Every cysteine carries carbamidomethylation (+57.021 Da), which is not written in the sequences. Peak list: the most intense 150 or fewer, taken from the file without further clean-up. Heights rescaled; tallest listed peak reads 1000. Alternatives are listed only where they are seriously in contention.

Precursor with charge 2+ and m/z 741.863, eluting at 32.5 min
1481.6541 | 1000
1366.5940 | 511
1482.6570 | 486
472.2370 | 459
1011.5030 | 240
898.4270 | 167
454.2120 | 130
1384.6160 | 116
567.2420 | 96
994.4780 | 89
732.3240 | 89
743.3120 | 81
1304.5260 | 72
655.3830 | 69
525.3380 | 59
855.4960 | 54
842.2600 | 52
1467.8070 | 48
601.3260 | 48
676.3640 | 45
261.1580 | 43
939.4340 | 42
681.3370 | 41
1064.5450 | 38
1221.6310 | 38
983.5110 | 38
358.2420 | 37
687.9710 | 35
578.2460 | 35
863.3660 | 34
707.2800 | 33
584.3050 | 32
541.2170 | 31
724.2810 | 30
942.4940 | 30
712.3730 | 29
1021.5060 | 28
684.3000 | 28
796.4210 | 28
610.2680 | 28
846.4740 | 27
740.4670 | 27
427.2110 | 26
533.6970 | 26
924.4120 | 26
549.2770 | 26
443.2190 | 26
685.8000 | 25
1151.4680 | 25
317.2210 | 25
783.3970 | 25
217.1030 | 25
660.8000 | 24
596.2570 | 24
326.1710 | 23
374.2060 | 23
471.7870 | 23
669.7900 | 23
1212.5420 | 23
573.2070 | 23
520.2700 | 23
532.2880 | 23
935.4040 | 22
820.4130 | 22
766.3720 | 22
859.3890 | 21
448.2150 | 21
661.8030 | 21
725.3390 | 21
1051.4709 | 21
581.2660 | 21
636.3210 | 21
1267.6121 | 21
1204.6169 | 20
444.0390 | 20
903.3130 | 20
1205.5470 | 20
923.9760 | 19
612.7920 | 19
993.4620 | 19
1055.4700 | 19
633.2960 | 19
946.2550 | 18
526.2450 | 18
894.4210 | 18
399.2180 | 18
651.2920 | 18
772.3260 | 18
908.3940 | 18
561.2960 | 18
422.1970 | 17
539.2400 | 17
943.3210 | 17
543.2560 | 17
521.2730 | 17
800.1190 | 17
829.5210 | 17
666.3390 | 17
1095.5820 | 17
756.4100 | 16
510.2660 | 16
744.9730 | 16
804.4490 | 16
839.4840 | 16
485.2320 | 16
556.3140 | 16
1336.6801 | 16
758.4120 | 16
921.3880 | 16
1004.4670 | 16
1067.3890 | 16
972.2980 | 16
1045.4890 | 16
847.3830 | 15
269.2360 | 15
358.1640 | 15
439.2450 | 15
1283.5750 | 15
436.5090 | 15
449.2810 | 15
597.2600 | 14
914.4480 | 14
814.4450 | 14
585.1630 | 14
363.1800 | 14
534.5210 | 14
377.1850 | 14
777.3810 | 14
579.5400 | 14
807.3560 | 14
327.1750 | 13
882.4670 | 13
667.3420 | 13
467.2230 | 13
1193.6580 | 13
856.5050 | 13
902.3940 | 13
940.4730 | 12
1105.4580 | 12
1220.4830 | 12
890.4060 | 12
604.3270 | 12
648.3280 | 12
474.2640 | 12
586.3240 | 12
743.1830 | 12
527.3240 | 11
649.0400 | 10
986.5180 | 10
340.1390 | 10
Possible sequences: {"VEAGNIQADIPIDQ": "90%"}
Elemental formula: C63H103N17O24
Bond coverage: 7 of 13
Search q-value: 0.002
Precursor neutral mass: 1481.711 Da
Peaks accounted for:
326.1710 internal DIP
358.1640 y3-NH3
472.2370 y4
584.3050 b6
712.3730 b7
766.3720 b8-NH3
783.3970 b8
898.4270 b9
983.5110 a10
994.4780 b10-NH3
1011.5030 b10
1204.6169 b12-NH3
1221.6310 b12
1336.6801 b13

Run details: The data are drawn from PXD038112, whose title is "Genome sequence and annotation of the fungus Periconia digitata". Sample species: Periconia digitata. Recorded for this sample: strain: Y3 (CNCM I-4278); material: mycelium. Protease used: trypsin. Instrument for these spectra: timsTOF Pro.